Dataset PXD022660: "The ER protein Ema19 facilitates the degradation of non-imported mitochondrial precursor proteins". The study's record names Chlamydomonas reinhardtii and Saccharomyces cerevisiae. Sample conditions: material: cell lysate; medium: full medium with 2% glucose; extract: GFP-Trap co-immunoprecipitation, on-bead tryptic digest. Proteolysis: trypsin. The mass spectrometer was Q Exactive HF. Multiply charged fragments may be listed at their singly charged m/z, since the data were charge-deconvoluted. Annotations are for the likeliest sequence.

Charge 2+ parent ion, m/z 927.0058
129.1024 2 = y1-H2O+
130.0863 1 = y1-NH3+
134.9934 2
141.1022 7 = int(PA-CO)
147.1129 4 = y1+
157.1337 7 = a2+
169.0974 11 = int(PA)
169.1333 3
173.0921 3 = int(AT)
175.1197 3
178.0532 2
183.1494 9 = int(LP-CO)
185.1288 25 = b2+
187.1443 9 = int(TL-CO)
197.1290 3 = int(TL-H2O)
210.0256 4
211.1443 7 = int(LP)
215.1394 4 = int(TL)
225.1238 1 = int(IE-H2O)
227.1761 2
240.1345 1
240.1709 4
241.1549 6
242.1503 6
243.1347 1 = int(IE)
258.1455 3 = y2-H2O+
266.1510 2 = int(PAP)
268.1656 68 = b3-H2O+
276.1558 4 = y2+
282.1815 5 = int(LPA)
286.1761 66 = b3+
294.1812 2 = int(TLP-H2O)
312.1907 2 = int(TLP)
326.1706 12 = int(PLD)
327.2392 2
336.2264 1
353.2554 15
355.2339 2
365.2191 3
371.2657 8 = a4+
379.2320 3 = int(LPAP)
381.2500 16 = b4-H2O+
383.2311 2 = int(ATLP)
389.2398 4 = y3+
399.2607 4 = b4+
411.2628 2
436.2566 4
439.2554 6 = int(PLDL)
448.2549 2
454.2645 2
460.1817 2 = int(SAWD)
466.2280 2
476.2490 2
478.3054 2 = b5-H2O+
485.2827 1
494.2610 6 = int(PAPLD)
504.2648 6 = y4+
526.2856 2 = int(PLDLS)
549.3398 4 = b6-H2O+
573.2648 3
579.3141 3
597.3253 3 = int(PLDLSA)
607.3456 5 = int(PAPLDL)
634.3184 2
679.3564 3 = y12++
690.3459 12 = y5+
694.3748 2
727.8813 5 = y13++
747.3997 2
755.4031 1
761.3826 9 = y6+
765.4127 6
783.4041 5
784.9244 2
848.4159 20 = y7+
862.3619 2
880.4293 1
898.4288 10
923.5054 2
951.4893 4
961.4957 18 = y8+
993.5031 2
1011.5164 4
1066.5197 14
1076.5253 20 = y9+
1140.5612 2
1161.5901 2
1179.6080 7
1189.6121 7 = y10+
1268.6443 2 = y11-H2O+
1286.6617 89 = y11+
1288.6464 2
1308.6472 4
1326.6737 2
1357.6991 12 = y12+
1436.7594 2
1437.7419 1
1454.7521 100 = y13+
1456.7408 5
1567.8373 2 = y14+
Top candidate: LATLPAPLDLSAWDIEK
Confidence: confident
Mods: none | Precursor mass error: -0.6 ppm | Share of listed intensity explained: 80% | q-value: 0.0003 | Protein match: Eukaryotic translation initiation factor 3 subunit A (RPG1, P38249) | Protein positions: 451-467